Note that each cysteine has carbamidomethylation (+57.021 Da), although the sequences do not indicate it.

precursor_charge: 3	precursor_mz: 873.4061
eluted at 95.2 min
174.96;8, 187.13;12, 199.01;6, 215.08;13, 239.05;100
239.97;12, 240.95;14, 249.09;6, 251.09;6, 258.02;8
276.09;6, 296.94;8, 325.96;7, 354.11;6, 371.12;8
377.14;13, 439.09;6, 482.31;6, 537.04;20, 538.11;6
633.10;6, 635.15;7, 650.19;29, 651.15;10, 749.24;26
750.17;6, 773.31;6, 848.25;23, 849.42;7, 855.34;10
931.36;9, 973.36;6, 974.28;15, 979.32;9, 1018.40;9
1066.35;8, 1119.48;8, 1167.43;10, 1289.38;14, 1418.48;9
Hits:
#1 QEIIDSM(ox)GENNGFTSMVVLCTTR [very likely]
Formula: C107H176N30O40S3
Precursor error: +5.4 ppm
Bond coverage: 11 of 22
Protein: Putative major head protein (ORF122, F1D1E5)
Location: 189-211
What each peak is: 174.96 y1+ | 276.09 y2+ | 377.14 y3+ | 537.04 y4+ | 650.19 y5+ | 749.24 y6+ | 848.25 y7+ | 979.32 y8+ | 1066.35 y9+ | 1167.43 y10+ | 371.12 b3+ | 633.10 y5-NH3+ | 240.95 b2-NH3+ | 354.11 b3-NH3+ | 538.11 y4+ M+1 | 651.15 y5+ M+1 | 750.17 y6+ M+1 | 849.42 y7+ M+1

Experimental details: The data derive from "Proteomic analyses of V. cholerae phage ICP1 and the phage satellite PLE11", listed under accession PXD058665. The study covers Vibrio cholerae O1 biovar El Tor str. N16961 and Vibrio phage ICP1_2006_E. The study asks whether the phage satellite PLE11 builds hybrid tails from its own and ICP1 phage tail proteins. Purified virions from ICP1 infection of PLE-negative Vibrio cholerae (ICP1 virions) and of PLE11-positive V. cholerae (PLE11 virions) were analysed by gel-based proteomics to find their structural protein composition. Proteolysis was carried out with trypsin. MS2 spectra: HCD, acquired on Orbitrap Fusion Lumos. Low-resolution MS/MS; allow 0.5 m/z on fragment masses.